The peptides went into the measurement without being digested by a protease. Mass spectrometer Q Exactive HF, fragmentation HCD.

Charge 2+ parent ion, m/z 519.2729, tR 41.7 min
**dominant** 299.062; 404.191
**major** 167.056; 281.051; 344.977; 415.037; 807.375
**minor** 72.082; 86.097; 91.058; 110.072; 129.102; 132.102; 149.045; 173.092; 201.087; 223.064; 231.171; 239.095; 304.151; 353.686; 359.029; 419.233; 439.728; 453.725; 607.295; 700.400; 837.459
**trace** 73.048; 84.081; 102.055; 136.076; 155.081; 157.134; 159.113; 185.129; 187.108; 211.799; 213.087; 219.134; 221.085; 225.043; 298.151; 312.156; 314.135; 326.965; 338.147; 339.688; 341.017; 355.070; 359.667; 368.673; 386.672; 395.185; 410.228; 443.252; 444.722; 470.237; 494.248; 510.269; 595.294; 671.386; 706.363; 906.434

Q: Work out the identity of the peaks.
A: y1 +L 132.102, y2 +V 231.171, y4 +PD 443.252, y6 +RT 700.400, y7 +H 837.459, y7^2 419.233, b2 +AE 201.087, b3 +H 338.147, b4 +R 494.248, b5 +T 595.294, b5^2 298.151, b7 +PD 807.375, b7^2 404.191, b8^2 +V 453.725, y7-H2O^2 410.228, b7-H2O^2 395.185, b8-H2O^2 444.722, a2 173.092, p-H2O^2 510.269, int. PD 213.087, int. PDV 312.156, int. TPD 314.135, int. RTPD 470.237, immonium V 72.082, immonium L/I 86.097, immonium E 102.055, immonium H 110.072

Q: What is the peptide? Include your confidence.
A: AEHRTPDVL
Confidence: 99%
Next best: none found